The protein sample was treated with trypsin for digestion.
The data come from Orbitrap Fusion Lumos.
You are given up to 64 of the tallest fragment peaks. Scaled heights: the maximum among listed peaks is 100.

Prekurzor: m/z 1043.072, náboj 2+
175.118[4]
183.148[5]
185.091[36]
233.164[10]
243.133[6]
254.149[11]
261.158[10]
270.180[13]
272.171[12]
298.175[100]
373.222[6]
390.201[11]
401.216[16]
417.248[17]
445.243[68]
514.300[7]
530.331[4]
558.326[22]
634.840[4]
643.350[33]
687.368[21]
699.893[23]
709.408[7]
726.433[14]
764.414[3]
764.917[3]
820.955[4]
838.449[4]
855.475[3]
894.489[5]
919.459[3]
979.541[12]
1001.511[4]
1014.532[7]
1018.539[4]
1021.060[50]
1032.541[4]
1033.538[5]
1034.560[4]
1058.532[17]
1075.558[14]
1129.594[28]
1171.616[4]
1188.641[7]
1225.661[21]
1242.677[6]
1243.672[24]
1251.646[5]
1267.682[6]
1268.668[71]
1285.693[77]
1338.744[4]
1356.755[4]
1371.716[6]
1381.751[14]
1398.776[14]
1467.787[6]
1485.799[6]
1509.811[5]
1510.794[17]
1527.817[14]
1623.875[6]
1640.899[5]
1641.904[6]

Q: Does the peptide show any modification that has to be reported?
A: Yes. Modification(s): an acetaldehyde adduct on the N-terminus.

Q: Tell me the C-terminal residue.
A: That is arginine (R).

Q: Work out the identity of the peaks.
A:
| m/z | ion |
|---|---|
| 298.18 | b3 |
| 1285.69 | y11 |
| 1268.67 | y11-NH3 |
| 445.24 | b4 |
| 185.09 | b2 |
| 643.35 | y11(2+) |
| 699.89 | y12(2+) |
| 558.33 | b5 |
| 687.37 | b6 |
| 1510.79 | y13-NH3 |
| 1058.53 | y9-NH3 |
| 417.25 | a4 |
| 1398.78 | y12 |
| 1527.82 | y13 |
| 1381.75 | y12-NH3 |
| 726.43 | y6 |
| 1075.56 | y9 |
| 270.18 | a3 |
| 272.17 | y2 |
| 979.54 | y17(2+) |
| 390.20 | internal-FIE |
| 261.16 | internal-LF |
| 233.16 | internal-LF-CO |
| 709.41 | y6-NH3 |
| 1188.64 | y10 |
| 1267.68 | y11-H2O |
| 1641.90 | y14+i |
| 1623.88 | y14-NH3 |
| 243.13 | internal-IE |
| 894.49 | y15(2+) |
| 1640.90 | y14 |
| 1509.81 | y13-H2O |
| 530.33 | a5 |
| 1171.62 | y10-NH3 |
| 175.12 | y1 |
| 634.84 | y11-NH3(2+) |
| 1034.56 | parent-NH3(2+) |
| 838.45 | y7-NH3 |
| 820.96 | y14(2+) |
| 1018.54 | y8 |
| 1001.51 | y8-NH3 |
| 855.48 | y7 |
| 764.92 | y13(2+)+i |
| 764.41 | y13(2+) |

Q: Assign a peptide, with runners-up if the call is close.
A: [+26.0157]-TGLFIELPIGYEAQVRPR, probable

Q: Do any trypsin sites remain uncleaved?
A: No site was missed.